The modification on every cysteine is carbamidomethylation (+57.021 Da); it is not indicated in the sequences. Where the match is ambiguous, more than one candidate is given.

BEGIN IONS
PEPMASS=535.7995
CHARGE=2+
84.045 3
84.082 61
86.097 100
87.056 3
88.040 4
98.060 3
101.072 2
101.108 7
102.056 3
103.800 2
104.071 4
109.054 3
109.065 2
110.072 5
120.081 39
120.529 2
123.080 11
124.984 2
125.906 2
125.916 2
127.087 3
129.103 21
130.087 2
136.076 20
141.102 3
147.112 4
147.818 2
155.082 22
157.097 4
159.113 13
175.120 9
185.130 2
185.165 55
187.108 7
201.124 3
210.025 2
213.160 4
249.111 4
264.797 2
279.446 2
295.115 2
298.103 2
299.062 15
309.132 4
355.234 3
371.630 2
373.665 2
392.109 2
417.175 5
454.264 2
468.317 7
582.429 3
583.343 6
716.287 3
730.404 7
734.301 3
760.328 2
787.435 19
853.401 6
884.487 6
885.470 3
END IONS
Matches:
* VSPGFDIVAR(+10.01)	0.85
Mass error: +4.6 ppm; Explained intensity: 39%
Peak assignments:
| m/z | ion |
|---|---|
| 185.130 | y1 |
| 355.234 | y3 |
| 468.317 | y4 |
| 583.343 | y5 |
| 787.435 | y7 |
| 884.487 | y8 |
| 187.108 | b2 |
| 159.113 | a2 |
| 417.175 | internal-PGFD |
| 86.097 | imm L/I |
| 88.040 | imm D |
| 120.081 | imm F |

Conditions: Enzyme used for proteolysis: trypsin. Data were collected on Q Exactive Plus. Where isotope peaks gave a fragment's charge, it was converted to its singly charged m/z.